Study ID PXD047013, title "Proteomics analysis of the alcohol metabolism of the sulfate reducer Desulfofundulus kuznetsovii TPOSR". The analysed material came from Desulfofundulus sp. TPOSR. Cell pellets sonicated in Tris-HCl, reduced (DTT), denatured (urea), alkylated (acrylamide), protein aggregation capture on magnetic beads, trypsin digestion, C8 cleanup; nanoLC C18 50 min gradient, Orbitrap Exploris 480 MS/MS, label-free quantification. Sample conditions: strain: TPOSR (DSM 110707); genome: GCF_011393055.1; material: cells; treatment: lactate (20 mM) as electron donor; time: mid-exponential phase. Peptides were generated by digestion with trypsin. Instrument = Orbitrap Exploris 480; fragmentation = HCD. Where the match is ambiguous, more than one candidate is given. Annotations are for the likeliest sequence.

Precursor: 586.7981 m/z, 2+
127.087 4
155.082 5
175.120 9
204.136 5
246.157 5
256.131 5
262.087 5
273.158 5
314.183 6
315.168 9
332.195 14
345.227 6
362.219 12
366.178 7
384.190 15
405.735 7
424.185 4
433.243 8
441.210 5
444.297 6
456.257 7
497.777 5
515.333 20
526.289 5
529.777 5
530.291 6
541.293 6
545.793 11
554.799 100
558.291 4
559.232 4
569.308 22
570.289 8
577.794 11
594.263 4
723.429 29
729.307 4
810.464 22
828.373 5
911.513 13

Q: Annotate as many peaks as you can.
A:
175.120 y1 +R
246.157 y2 +A
345.227 y3 +V
444.297 y4 +V
515.333 y5 +A
723.429 y7 +HA
362.219 y7²⁺
810.464 y8 +S
405.735 y8²⁺
911.513 y9 +T
456.257 y9²⁺
529.777 y10²⁺ +M[Oxidation]
558.291 y11²⁺ +G
262.087 b3 +GGM[Oxidation]
729.307 b8
828.373 b9 +V
497.777 y10-CH4SO²⁺
526.289 y11-CH4SO²⁺
594.263 b7-CH4SO
554.799 parent-CH4SO²⁺
577.794 parent-H2O²⁺

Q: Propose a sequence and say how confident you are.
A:
1. GGM[Oxidation]TSHAAVVAR 0.99

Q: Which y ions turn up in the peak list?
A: y1, y2, y3, y4, y5, y7, y8, y9, y10 and y11.

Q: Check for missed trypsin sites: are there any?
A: No missed sites.